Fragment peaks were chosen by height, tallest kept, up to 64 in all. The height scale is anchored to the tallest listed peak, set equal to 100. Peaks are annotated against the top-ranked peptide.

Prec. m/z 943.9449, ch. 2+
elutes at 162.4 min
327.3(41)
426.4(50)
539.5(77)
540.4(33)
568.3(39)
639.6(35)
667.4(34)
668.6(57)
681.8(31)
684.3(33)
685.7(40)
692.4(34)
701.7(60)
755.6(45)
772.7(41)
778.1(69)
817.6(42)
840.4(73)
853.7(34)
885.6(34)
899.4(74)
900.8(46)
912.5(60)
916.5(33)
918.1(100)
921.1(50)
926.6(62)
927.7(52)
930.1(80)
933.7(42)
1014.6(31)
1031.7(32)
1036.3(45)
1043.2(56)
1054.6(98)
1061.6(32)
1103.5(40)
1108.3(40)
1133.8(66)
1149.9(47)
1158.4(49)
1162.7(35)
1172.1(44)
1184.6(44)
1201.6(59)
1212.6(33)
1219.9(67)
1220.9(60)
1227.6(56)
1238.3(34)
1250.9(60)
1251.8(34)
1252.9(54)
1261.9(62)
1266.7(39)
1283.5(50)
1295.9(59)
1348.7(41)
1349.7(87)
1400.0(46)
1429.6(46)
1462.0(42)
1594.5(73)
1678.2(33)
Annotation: 684.3 (y_6), 755.6 (y_7), 1162.7 (y_10), 1348.7 (y_12), 327.3 (b_3), 426.4 (b_4), 539.5 (b_5), 668.6 (b_6), 840.4 (b_8), 540.4 (b_5 isotope)
ID: (carb)-GILVLEGDYEAGDAFQF 90%
Modified residues: carbamylation on the N-terminus
Formula: C86H123N19O29
Precursor error: +1.0 ppm
Matched intensity: 15%
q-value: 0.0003
Protein: Putative tRNA-binding protein YtpR (ytpR, O34943)
Protein positions: 185-201
Protein's organism: Bacillus subtilis
Neutral mass: 1885.875 Da

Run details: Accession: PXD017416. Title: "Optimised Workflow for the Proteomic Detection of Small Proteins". The sample was sourced from Bacillus subtilis subsp. subtilis str. 168. Sample details: strain: 168 trp+; material: cells; extract: Lys-C digest; method: LTQ Orbitrap Elite, CID. For these spectra the fragmentation method was CID. Expect fragment mass errors of up to 0.5 m/z.